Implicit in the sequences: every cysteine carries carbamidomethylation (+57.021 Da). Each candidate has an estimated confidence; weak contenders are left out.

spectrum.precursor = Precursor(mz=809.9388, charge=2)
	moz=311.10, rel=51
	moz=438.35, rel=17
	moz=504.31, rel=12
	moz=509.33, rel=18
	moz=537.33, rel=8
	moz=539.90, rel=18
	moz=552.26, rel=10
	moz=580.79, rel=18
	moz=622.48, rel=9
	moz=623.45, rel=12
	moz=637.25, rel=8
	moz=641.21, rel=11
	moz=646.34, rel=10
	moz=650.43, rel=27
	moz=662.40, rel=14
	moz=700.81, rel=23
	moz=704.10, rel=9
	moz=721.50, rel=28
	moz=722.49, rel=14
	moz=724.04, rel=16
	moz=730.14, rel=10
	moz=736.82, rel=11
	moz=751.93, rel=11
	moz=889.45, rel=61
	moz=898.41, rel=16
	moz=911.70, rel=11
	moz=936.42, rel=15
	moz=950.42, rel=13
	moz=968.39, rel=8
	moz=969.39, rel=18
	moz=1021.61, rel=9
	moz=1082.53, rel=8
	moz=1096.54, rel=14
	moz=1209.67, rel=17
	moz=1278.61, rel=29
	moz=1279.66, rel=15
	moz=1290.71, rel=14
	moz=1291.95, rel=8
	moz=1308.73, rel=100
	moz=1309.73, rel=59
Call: VLKPVLAAGGDSTVYE
Confidence: very strong, 99%
Mods: none
Elemental formula: C73H119N17O24
Share of listed intensity explained: 68%
Cleavages seen: 9 of 15
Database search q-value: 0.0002
Protein's organism: Schizosaccharomyces pombe
Order not fixed by the main ion series: V1-L2, A8-D11, S12-T13, Y15-E16
Interpreted peaks:
	moz=311.10, rel=51, label=y2
	moz=438.35, rel=17, label=b4
	moz=504.31, rel=12, label=?
	moz=509.33, rel=18, label=a5
	moz=537.33, rel=8, label=b5
	moz=539.90, rel=18, label=?
	moz=552.26, rel=10, label=?
	moz=580.79, rel=18, label=?
	moz=622.48, rel=9, label=a6
	moz=623.45, rel=12, label=?
	moz=637.25, rel=8, label=?
	moz=641.21, rel=11, label=?
	moz=646.34, rel=10, label=?
	moz=650.43, rel=27, label=b6
	moz=662.40, rel=14, label=?
	moz=700.81, rel=23, label=?
	moz=704.10, rel=9, label=y14^2+
	moz=721.50, rel=28, label=b7
	moz=722.49, rel=14, label=b7 isotope
	moz=724.04, rel=16, label=?
	moz=730.14, rel=10, label=?
	moz=736.82, rel=11, label=?
	moz=751.93, rel=11, label=?
	moz=889.45, rel=61, label=b10-NH3
	moz=898.41, rel=16, label=y9
	moz=911.70, rel=11, label=?
	moz=936.42, rel=15, label=?
	moz=950.42, rel=13, label=?
	moz=968.39, rel=8, label=?
	moz=969.39, rel=18, label=y10
	moz=1021.61, rel=9, label=b11
	moz=1082.53, rel=8, label=y11
	moz=1096.54, rel=14, label=?
	moz=1209.67, rel=17, label=b13
	moz=1278.61, rel=29, label=y13
	moz=1279.66, rel=15, label=y13 isotope
	moz=1290.71, rel=14, label=b14-H2O
	moz=1291.95, rel=8, label=?
	moz=1308.73, rel=100, label=b14
	moz=1309.73, rel=59, label=b14 isotope

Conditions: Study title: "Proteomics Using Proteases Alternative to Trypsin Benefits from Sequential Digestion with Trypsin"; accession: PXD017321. Species sampled: Schizosaccharomyces pombe OY26. Conditions of this sample: strain: oy26; material: whole cell lysate; extract: in-gel digest with GluC. Proteolytic enzyme: Glu-C. Instrument used: LTQ Orbitrap Elite. Fragmentation used: CID. Fragment masses are of low resolution, good to about 0.5 m/z.